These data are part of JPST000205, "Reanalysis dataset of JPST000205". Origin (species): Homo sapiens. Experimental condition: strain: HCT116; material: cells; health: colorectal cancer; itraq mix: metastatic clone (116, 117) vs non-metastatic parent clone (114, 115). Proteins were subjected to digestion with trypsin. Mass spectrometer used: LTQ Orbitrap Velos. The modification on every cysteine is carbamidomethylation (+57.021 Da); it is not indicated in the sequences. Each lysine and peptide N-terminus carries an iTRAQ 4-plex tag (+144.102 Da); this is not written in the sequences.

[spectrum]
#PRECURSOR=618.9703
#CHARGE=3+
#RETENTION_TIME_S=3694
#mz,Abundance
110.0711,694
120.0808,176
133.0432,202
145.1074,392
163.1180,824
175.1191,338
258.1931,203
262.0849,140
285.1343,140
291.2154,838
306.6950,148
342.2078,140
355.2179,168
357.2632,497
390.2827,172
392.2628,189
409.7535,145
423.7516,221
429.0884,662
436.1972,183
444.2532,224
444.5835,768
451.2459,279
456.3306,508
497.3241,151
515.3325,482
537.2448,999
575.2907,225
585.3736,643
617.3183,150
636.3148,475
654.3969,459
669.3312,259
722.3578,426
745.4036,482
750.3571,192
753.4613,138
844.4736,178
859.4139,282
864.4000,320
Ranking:
1. LVVECVM[Oxidation]NNVTCTR (confidence 99%)
Mods: oxidation on M7; Formula: C72[13C]3H131N22[15N]O25S3; Calculated monoisotopic mass: 1853.8920 Da; Error: -1.6 ppm; Share of listed intensity explained: 40%; Bonds covered: 12 of 13; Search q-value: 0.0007; Source protein: Fatty acid-binding protein 5 (FABP5, Q01469); Stretches of unproven order: C12-T13
Fragment ions: imm. C(cam) = 133.0432, cleaved tag = 145.1074, y(1) = 175.1191, b(1) = 258.1931, b(2) = 357.2632, y(3) = 436.1972, b(3) = 456.3306, y(4) = 537.2448, b(4) = 585.3736, y(5) = 636.3148, b(5) = 745.4036, y(6) = 750.3571, b(6) = 844.4736, y(7) = 864.4000